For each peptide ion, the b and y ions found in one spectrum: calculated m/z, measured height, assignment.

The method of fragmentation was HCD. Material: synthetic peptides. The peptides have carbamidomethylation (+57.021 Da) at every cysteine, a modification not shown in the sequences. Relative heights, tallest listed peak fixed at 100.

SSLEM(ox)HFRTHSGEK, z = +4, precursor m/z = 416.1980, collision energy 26
147.113	10	y1+
175.071	20	b2+
276.155	1	y2+
333.177	4	y3+
366.853	3	y9+++
407.712	7	y7++
415.865	10	y10+++
420.209	7	y4+
458.879	22	y11+++
481.246	17	y8++
496.574	100	y12+++
505.893	3	b13+++
525.584	50	y13+++
549.776	21	y9++
557.268	2	y5+
623.293	24	y10++
658.315	3	y6+
687.815	47	y11++
744.357	3	y12++

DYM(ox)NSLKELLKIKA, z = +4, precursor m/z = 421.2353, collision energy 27
218.150	4	y2+
230.168	1	y4++
279.098	6	b2+
286.710	2	y5++
331.234	4	y3+
343.252	5	y6++
381.588	5	y10+++
407.773	3	y7++
419.603	23	y11+++
426.133	2	b3+
459.329	7	y4+
468.615	100	y12+++
471.821	5	y8++
499.218	1	b8++
522.969	22	y13+++
528.363	4	y9++
571.879	7	y10++
628.900	7	y11++
685.497	2	y6+
702.418	1	y12++
814.540	2	y7+

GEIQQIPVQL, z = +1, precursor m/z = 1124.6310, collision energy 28
187.071	6	b2+
260.160	25	y2+
300.155	15	b3+
359.229	3	y3+
428.214	19	b4+
456.282	100	y4+
556.273	47	b5+
569.366	16	y5+
669.357	60	b6+
697.424	2	y6+
766.409	3	b7+
825.483	1	y7+
865.478	5	b8+
993.536	6	b9+

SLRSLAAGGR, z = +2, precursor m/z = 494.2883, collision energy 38
175.119	50	y1+
201.123	33	b2+
232.140	4	y2+
289.162	14	y3+
314.692	2	b6++
357.224	26	b3+
360.199	29	y4+
394.230	17	y8++
431.236	56	y5+
444.257	8	b4+
450.772	7	y9++
544.320	36	y6+
557.341	12	b5+
628.378	28	b6+
631.352	100	y7+
699.415	21	b7+
756.436	14	b8+
787.453	2	y8+
813.458	15	b9+

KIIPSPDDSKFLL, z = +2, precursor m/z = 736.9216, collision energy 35
132.102	3	y1+
242.186	25	b2+
245.186	18	y2+
355.270	100	b3+
392.254	4	y3+
452.323	3	b4+
467.748	11	y8++
511.264	4	y9++
520.349	11	y4+
539.355	9	b5+
559.790	9	y10++
607.381	11	y5+
614.832	8	b11++
616.332	4	y11++
671.374	4	b12++
722.408	5	y6+
751.435	3	b7+
837.435	3	y7+
866.462	9	b8+
934.488	26	y8+
953.494	9	b9+
1021.520	9	y9+
1081.589	12	b10+
1118.573	50	y10+
1228.657	4	b11+
1231.657	6	y11+

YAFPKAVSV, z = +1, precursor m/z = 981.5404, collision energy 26
235.108	3	b2+
382.176	3	b3+
479.229	3	b4+
503.319	3	y5+
600.372	91	y6+
607.324	7	b5+
678.361	51	b6+
747.440	24	y7+
777.429	100	b7+
818.477	2	y8+
864.461	23	b8+

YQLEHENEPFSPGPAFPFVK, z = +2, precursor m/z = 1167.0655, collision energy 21
490.302	73	y4+
637.371	16	y5+
671.315	21	b5+
800.357	30	b6+
805.461	13	y7+
900.441	58	y16++
914.400	20	b7+
922.418	11	b16++
959.535	74	y9+
964.963	16	y17++
1021.505	40	y18++
1043.443	100	b8+
1046.567	24	y10+
1094.013	33	b19++
1287.564	25	b10+
1290.688	88	y12+
1374.596	44	b11+
1419.731	10	y13+
1533.774	10	y14+
1843.829	38	b16+

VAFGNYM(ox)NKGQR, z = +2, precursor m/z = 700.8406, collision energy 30
171.113	42	b2+
175.119	27	y1+
303.178	6	y2+
360.199	41	y3+
488.294	9	y4+
513.743	18	y8++
542.254	47	y9++
602.337	24	y5+
615.788	100	y10++
651.306	51	y11++
652.309	9	b6+
749.372	20	y6+
912.436	25	y7+
1026.479	5	y8+
1083.500	30	y9+
1230.568	8	y10+

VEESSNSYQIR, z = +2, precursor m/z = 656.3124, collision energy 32
175.119	20	y1+
229.118	78	b2+
288.203	13	y2+
358.161	13	b3+
416.262	17	y3+
445.193	3	b4+
579.325	20	y4+
666.357	29	y5+
780.400	30	y6+
867.432	43	y7+
954.464	75	y8+
1083.506	100	y9+
1212.549	16	y10+

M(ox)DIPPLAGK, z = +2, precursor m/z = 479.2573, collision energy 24
204.134	4	y2+
263.070	27	b2+
275.171	4	y3+
291.684	5	y6++
376.154	46	b3+
485.308	6	y5+
582.361	100	y6+
695.445	11	y7+
754.380	1	b7+
810.472	5	y8+

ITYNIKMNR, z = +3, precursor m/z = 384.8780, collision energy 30
175.119	30	y1+
215.139	7	b2+
274.652	5	y4++
289.162	10	y2+
331.194	8	y5++
388.216	36	y6++
420.202	47	y3+
469.747	39	y7++
492.245	3	b4+
520.271	45	y8++
548.297	100	y4+
661.381	51	y5+
775.424	89	y6+
938.488	4	y7+

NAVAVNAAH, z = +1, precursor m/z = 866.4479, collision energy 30
156.077	65	y1+
186.087	12	b2+
227.114	26	y2+
285.156	68	b3+
298.151	33	y3+
356.193	100	b4+
412.194	66	y4+
455.261	15	b5+
511.262	25	y5+
569.304	21	b6+
582.299	36	y6+
640.341	48	b7+
681.368	14	y7+
711.378	15	b8+

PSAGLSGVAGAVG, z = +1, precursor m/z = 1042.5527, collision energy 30
185.092	10	b2+
256.129	16	b3+
313.151	49	b4+
426.235	65	b5+
513.267	45	b6+
570.288	51	b7+
669.357	100	b8+
740.394	66	b9+
797.415	25	b10+
868.452	86	b11+
967.521	58	b12+